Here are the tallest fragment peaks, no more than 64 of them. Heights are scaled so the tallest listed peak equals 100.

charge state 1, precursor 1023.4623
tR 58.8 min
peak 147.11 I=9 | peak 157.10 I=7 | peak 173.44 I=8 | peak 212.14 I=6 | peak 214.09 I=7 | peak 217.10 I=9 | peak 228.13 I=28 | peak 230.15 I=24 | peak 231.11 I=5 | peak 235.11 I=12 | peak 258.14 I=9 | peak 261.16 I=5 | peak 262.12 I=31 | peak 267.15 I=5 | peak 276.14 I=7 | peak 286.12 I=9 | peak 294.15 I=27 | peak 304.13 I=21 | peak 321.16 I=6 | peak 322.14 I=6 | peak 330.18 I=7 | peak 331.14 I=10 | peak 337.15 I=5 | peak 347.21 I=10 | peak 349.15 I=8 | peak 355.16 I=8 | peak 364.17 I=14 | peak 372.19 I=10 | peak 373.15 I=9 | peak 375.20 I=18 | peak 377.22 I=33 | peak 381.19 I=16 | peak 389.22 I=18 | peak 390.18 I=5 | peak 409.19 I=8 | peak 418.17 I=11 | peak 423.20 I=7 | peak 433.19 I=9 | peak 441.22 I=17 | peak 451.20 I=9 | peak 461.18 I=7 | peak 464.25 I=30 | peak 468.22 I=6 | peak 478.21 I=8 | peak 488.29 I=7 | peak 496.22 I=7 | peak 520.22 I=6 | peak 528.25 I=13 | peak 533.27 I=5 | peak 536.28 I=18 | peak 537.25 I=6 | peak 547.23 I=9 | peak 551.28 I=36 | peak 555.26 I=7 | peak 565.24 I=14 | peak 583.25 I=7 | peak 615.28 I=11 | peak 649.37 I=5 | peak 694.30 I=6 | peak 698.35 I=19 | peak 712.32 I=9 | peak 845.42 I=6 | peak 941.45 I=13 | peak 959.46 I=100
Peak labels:
- 147.11: y_1 +K
- 294.15: y_2 +M(ox)
- 441.22: y_3 +F
- 528.25: y_4 +S
- 615.28: y_5 +S
- 262.12: b_3 +GGF
- 409.19: b_4 +F
- 496.22: b_5 +S
- 583.25: b_6 +S
- 230.15: y_2-CH4SO
- 276.14: y_2-H2O
- 377.22: y_3-CH4SO
- 423.20: y_3-H2O
- 464.25: y_4-CH4SO
- 551.28: y_5-CH4SO
- 698.35: y_6-CH4SO
- 845.42: y_7-CH4SO
- 478.21: b_5-H2O
- 565.24: b_6-H2O
- 712.32: b_7-H2O
- 381.19: a_4
- 468.22: a_5
- 555.26: a_6
- 959.46: prec-CH4SO
Peptide call: GGFFSSFM(ox)K (high, 95%)
PTMs: oxidation on M8 | Monoisotopic mass: 1022.4532 Da | Precursor mass error: +1.8 ppm | Bonds covered: 6 of 8 | Protein match: Tyrosine-protein kinase ABL2 (ABL2, P42684) | Organism: Homo sapiens | Precursor neutral mass: 1022.455 Da | Order taken from the database: G1-F3
Probably mixed in: GVAFIFNQK/1 at m/z 1023.56, with b_2 157.10, b_3 228.13, b_4 375.20, y_3 389.22, b_5 488.29, y_4 536.28, y_5 649.37

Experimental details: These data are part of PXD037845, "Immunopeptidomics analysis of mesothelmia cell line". This sample is of Homo sapiens origin. HLA class I immunopeptidome of a patient-derived epithelioid mesothelioma cell line, explored to find candidate tumor antigens (cancer testis antigens, endogenous retrovirus-derived and modified peptides) for vaccines. HLA-I peptides were immunoprecipitated from one cell line and fractionated into 10 pooled RP-HPLC fractions, each analysed by LC-MS/MS. Enzyme field: none; sample not digested. Measured on Orbitrap Fusion.